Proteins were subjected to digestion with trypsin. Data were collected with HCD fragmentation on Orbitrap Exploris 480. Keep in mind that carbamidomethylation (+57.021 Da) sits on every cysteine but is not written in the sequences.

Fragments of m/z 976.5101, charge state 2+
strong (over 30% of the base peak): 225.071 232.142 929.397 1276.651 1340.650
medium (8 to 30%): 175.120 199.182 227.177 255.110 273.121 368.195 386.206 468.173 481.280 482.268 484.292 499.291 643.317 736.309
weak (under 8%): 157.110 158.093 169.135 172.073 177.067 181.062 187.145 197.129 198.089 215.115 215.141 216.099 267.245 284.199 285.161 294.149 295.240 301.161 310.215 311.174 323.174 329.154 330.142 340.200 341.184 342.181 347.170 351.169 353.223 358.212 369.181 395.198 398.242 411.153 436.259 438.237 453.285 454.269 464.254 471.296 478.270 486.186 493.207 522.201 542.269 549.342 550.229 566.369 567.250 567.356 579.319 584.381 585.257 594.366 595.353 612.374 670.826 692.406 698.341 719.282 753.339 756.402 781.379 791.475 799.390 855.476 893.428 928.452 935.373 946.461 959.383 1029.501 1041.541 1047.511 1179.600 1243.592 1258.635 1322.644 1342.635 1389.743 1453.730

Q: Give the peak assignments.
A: 294.149 y2, 395.198 y3, 542.269 y4, 643.317 y5, 756.402 y6, 855.476 y7, 1041.541 y9, 1243.592 y11, 1340.650 y12, 670.826 y12^2+, 1453.730 y13, 227.177 b2, 284.199 b3, 398.242 b4, 499.291 b5, 612.374 b6, 478.270 y4-CH4SO, 579.319 y5-CH4SO, 791.475 y7-CH4SO, 1276.651 y12-CH4SO, 1322.644 y12-H2O, 1389.743 y13-CH4SO, 481.280 b5-H2O, 482.268 b5-NH3, 594.366 b6-H2O, 595.353 b6-NH3, 692.406 b7-NH3, 1179.600 b12-NH3, 199.182 a2, 471.296 a5, 584.381 a6, 255.110 int. GNT-H2O, 273.121 int. GNT, 386.206 int. LGNT, 486.186 int. PSDGE, 585.257 int. PSDGEV

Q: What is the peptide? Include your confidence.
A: ILGNTIPSDGEVLTFTM(ox)K
Chance of being right: 0.99
Not ruled out: -

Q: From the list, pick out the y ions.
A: y2, y3, y4, y5, y6, y7, y9, y11, y12 and y13.

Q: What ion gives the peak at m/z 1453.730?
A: For m/z 1453.730, the assignment is y13: the last 13 residues (IPSDGEVLTFTMK), charge 1+.